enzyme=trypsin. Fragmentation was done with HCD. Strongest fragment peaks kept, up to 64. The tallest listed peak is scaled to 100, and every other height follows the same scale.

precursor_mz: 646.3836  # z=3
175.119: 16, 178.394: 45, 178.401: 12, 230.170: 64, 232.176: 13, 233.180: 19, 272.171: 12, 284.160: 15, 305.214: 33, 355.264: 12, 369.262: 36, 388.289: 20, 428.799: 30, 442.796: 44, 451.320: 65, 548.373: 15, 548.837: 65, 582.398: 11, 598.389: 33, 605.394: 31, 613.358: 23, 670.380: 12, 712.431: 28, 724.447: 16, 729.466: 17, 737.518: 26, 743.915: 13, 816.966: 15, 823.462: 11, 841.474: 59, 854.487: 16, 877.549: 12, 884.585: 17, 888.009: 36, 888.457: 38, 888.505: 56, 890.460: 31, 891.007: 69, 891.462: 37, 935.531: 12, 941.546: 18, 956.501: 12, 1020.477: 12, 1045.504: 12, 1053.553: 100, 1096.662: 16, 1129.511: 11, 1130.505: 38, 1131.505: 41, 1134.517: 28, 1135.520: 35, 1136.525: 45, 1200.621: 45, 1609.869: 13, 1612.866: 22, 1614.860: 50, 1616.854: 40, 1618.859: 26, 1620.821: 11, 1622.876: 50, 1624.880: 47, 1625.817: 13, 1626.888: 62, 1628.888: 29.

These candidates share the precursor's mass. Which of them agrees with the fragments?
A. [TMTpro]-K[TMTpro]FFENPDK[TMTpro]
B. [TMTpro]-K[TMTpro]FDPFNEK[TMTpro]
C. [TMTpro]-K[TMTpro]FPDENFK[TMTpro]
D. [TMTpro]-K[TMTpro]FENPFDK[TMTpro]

Option C.

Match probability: 99%
Annotation: 305.214 = cleaved tag | 369.262 = b1^2 | 442.796 = b2^2 | 451.320 = y1 | 548.837 = b4^2 | 598.389 = y2 | 613.358 = b5^2 | 670.380 = b6^2 | 712.431 = y3 | 737.518 = b1 | 743.915 = b7^2 | 823.462 = y4-H2O | 841.474 = y4 | 884.585 = b2 | 956.501 = y5 | 1053.553 = y6 | 1096.662 = b4 | 1200.621 = y7